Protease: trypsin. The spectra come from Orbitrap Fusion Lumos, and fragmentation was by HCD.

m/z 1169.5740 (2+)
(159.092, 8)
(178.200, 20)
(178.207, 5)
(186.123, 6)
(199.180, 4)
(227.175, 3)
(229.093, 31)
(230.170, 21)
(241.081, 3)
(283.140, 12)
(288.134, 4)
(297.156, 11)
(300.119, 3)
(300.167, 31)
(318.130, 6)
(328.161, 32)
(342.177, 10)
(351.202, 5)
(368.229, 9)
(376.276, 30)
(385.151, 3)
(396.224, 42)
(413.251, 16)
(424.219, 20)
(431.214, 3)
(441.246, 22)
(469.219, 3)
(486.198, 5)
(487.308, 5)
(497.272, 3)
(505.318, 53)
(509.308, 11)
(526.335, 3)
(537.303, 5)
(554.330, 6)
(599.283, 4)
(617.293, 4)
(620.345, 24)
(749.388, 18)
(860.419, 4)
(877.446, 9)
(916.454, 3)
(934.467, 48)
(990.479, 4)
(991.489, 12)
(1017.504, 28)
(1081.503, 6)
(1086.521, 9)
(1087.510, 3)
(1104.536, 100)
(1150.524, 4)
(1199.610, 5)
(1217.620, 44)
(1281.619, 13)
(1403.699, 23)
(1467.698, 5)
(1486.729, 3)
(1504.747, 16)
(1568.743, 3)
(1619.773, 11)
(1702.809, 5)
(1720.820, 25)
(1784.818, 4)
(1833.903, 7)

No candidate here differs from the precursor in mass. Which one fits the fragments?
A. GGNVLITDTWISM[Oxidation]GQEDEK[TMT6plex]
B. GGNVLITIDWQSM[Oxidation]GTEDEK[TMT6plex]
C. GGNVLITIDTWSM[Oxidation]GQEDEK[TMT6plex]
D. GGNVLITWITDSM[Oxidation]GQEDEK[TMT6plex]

The peptide is GGNVLITDTWISM[Oxidation]GQEDEK[TMT6plex] (A).

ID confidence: 99%
Matched peaks: imm(W) at 159.092, b3 at 229.093, tag ion at 230.170, internal-TDT-H2O at 300.119, a4 at 300.167, internal-TDT at 318.130, b4 at 328.161, y1 at 376.276, a5 at 413.251, b5-NH3 at 424.219, internal-ITDT at 431.214, b5 at 441.246, y2-H2O at 487.308, y2 at 505.318, a6 at 526.335, b6-NH3 at 537.303, b6 at 554.330, y3 at 620.345, y4 at 749.388, y5-NH3 at 860.419, y5 at 877.446, y6-H2O at 916.454, y6 at 934.467, y7-CH4SO at 1017.504, y7 at 1081.503, y8-CH4SO at 1104.536, y8-H2O at 1150.524, y9-CH4SO at 1217.620, y9 at 1281.619, y10-CH4SO at 1403.699, y10 at 1467.698, y11-CH4SO at 1504.747, y11 at 1568.743, y12-CH4SO at 1619.773, y13-CH4SO at 1720.820, y13 at 1784.818, y14-CH4SO at 1833.903